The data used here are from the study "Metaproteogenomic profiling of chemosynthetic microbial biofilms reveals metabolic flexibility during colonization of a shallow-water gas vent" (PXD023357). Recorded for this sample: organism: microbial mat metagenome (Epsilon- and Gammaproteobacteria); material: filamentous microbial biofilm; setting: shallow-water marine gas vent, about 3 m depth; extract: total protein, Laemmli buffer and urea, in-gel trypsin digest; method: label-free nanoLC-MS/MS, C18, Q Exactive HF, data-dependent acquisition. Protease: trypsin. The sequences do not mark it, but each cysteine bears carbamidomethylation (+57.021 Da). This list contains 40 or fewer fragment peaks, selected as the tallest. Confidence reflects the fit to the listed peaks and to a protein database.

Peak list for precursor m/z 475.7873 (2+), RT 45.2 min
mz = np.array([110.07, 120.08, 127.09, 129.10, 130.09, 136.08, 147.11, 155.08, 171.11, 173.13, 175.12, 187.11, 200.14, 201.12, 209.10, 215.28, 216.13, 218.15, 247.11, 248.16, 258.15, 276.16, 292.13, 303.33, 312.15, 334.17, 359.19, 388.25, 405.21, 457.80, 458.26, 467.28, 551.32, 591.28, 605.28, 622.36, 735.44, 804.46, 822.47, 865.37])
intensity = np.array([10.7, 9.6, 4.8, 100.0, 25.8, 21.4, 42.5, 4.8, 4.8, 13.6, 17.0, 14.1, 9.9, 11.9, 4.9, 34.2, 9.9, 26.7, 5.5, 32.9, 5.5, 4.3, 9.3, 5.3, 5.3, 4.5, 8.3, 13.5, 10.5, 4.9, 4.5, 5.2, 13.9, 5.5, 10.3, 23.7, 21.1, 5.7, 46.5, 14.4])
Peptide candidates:
- KSIAYGIAK (confidence 99%)
PTMs: none | Molecular formula: C44H75N11O12 | Mass error: +0.4 ppm
Matched peaks: 129.10 is y1-H2O+, 130.09 is y1-NH3+, 136.08 is imm(Y), 147.11 is y1+, 171.11 is internal GI, 200.14 is y2-H2O+, 201.12 is y2-NH3+, 216.13 is b2+, 218.15 is y2+, 292.13 is internal AYG, 334.17 is internal YGI, 388.25 is y4+, 405.21 is internal IAYG, 467.28 is parent-NH3++, 551.32 is y5+, 622.36 is y6+, 735.44 is y7+, 804.46 is b8+, 822.47 is y8+